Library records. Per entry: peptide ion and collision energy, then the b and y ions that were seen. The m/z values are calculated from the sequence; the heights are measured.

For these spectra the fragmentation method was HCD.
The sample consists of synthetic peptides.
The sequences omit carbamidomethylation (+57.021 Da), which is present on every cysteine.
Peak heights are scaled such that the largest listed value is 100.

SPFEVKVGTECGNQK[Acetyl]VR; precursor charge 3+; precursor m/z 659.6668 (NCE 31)
175.119  34.0 [y1];
185.092  36.0 [b2];
274.187  19.0 [y2];
332.160  19.0 [b3];
444.293  26.0 [y3];
452.227  15.0 [y7(2+)];
461.203  18.0 [b4];
560.271  13.0 [b5];
572.352  26.0 [y4];
645.317  6.0 [y11(2+)];
686.394  33.0 [y5];
709.364  54.0 [y12(2+)];
743.416  69.0 [y6];
758.899  78.0 [y13(2+)];
823.420  53.0 [y14(2+)];
896.954  100.0 [y15(2+)];
903.447  51.0 [y7];
945.481  7.0 [y16(2+)];
1032.489  20.0 [y8];
1074.547  6.0 [b10];
1133.537  16.0 [y9];
1190.558  62.0 [y10];
1289.627  41.0 [y11]

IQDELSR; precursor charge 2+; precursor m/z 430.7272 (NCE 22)
175.119  2.0 [y1];
242.150  34.0 [b2];
262.151  5.0 [y2];
357.177  4.0 [b3];
374.185  16.0 [y6(2+)];
375.235  5.0 [y3];
504.278  8.0 [y4];
619.305  100.0 [y5];
747.363  24.0 [y6]

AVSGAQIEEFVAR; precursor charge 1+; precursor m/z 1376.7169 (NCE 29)
175.119  61.0 [y1];
246.156  12.0 [y2];
345.224  11.0 [y3];
492.293  95.0 [y4];
514.262  27.0 [b6];
621.336  100.0 [y5];
627.346  31.0 [b7];
750.378  11.0 [y6];
756.389  17.0 [b8];
863.462  10.0 [y7];
885.431  27.0 [b9];
991.521  7.0 [y8];
1032.500  40.0 [b10];
1119.579  12.0 [y10];
1131.568  34.0 [b11];
1202.605  12.0 [b12];
1206.611  9.0 [y11]

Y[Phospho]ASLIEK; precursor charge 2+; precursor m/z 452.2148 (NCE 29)
147.113  67.0 [y1];
276.155  43.0 [y2];
315.074  46.0 [b2];
389.239  35.0 [y3];
402.106  26.0 [b3];
502.324  17.0 [y4];
589.356  100.0 [y5];
660.393  41.0 [y6]

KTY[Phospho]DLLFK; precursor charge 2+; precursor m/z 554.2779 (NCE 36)
147.113  90.5 [y1];
230.150  4.8 [b2];
294.181  100.0 [y2];
407.265  15.5 [y3];
473.180  8.3 [b3];
520.349  19.1 [y4];
588.207  42.9 [b4];
635.376  4.8 [y5];
701.291  65.5 [b5];
814.375  45.2 [b6];
878.406  15.5 [y6];
961.443  9.5 [b7];
979.454  33.3 [y7]